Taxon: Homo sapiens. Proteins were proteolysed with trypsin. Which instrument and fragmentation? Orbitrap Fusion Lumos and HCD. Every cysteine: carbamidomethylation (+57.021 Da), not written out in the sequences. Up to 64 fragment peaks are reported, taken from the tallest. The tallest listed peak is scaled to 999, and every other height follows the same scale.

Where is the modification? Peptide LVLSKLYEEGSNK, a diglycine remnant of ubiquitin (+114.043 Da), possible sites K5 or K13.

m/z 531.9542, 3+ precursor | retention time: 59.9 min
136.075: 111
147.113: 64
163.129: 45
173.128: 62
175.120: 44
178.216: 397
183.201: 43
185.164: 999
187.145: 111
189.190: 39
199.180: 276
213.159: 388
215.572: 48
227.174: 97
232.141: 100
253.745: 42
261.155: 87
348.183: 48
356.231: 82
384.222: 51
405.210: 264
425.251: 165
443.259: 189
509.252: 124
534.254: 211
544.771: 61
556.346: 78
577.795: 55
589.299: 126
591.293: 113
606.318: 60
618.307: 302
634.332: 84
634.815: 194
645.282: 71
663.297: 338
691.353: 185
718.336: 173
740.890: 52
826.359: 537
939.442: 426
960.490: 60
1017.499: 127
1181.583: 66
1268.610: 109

The modification resides on K5; written in full, LVLSK(gg)LYEEGSNK. y6 at 663.297, y7 at 826.359 and y8 at 939.442 will fit K5 but will not fit K13.

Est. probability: 99%
Assigned peaks: a2 185.164 | y7 826.359 | y8 939.442 | b2 213.159 | y6 663.297 | y4 405.210 | y5 534.254 | y10++ 634.815 | int LSK(gg) 443.259 | y11++ 691.353 | int LSK(gg)-H2O 425.251 | y9++ 591.293 | imm Y 136.075 | y10 1268.610 | y2 261.155 | int K(gg)L 356.231 | int LSK(gg)L 556.346 | y6-H2O 645.282 | y9 1181.583 | y1 147.113 | y12++ 740.890 | y3 348.183